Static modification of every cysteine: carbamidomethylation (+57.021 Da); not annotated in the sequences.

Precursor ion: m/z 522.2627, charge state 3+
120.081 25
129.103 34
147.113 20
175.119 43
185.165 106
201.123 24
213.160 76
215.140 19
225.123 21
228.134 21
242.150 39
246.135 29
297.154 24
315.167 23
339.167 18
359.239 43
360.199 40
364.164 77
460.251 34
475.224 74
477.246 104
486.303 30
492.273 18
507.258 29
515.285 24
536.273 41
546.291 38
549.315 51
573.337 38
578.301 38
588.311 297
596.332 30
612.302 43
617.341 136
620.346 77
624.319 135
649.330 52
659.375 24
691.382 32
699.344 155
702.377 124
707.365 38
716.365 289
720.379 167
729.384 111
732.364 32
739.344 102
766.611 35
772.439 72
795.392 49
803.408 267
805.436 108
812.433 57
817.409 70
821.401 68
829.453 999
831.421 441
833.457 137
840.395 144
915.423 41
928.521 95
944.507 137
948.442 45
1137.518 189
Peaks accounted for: 1137.518 is y(10)+ | 840.395 is y(7)+ | 624.319 is y(5)+ | 477.246 is y(4)+ | 739.344 is y(6)+ | 364.164 is y(3)+ | 707.365 is b(7)-H2O+ | 129.103 is y(1)-H2O+ | 596.332 is b(6)+ | 120.081 is imm(F) | 201.123 is a(2)+ | 147.113 is y(1)+
Putative peptide: IDKAPAETDFLCGK
Probability: 0.90
Modified residues: only the fixed ones
Formula: C68H109N17O23S
Calculated mass: 1563.7603 Da
Precursor error: +3.8 ppm
Bonds covered: 8 of 13
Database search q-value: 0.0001
Protein: SAG-related sequence SRS14A (TGVEG_254060, V4Z8J2)
Protein's organism: Toxoplasma gondii
Precursor neutral mass: 1563.766 Da
Probable co-eluting peptide: IVLQIDNAR/2 at m/z 521.31, with 175.119 is y(1)+ | 213.160 is b(2)+ | 360.199 is y(3)+ | 475.224 is y(4)+ | 588.311 is y(5)+ | 716.365 is y(6)+ | 829.453 is y(7)+ | 928.521 is y(8)+

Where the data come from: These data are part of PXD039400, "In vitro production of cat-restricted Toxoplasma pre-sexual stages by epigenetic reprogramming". The study's record names Homo sapiens and Toxoplasma gondii RH. Infected human fibroblasts were lysed in cell lysis buffer. Proteins were stacked on a NuPAGE gel and digested in-gel with trypsin. NanoLC-MS/MS used a 200 cm µPAC column, a 360-min gradient and a Q Exactive HF. The sample: strain: RH AP2XII-1 mAID / AP2XI-2 mAID; material: infected human foreskin fibroblast cells; genotype: AP2XII-1 and AP2XI-2 conditional double knockdown (auxin-inducible degron); treatment: indole-3-acetic acid (AP2 depletion); time: 48 h; medium: DMEM with 10% fetal bovine serum. Peptides were generated by digestion with trypsin. Run on Q Exactive HF.